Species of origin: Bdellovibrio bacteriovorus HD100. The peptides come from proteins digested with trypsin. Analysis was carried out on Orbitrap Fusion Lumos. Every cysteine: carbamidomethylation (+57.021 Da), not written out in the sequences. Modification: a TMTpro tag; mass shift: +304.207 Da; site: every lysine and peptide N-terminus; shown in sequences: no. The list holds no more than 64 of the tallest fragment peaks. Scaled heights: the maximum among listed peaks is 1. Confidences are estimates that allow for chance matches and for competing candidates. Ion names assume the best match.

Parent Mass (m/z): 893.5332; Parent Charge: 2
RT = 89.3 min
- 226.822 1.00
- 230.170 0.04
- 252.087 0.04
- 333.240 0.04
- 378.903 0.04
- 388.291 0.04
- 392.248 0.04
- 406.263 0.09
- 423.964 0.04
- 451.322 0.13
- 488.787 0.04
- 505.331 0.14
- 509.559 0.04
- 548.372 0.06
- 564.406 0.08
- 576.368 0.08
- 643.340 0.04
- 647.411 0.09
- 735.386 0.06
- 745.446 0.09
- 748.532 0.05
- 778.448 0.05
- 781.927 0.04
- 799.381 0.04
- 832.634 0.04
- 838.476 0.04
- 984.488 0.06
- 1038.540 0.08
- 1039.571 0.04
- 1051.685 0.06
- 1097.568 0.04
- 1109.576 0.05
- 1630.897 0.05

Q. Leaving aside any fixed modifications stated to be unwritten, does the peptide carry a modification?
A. No, none to report.

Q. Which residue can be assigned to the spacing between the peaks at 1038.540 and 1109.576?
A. For a gap of 71.036, the match is alanine (A), with residue mass 71.037.

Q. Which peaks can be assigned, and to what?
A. 451.322 = y1 | 564.406 = y2 | 748.532 = y4 | 1051.685 = y7 | 392.248 = b1 | 735.386 = b4 | 1038.540 = b7 | 1109.576 = b8

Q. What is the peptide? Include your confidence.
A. SDIDGFVALLK, 98%

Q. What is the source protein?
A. Low specificity L-threonine aldolase protein (lta, Q6MM36), residues 327 to 337.

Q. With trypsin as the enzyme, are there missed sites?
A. None were missed.

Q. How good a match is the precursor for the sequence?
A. The deviation from the calculated m/z of 893.5339 is -0.8 ppm.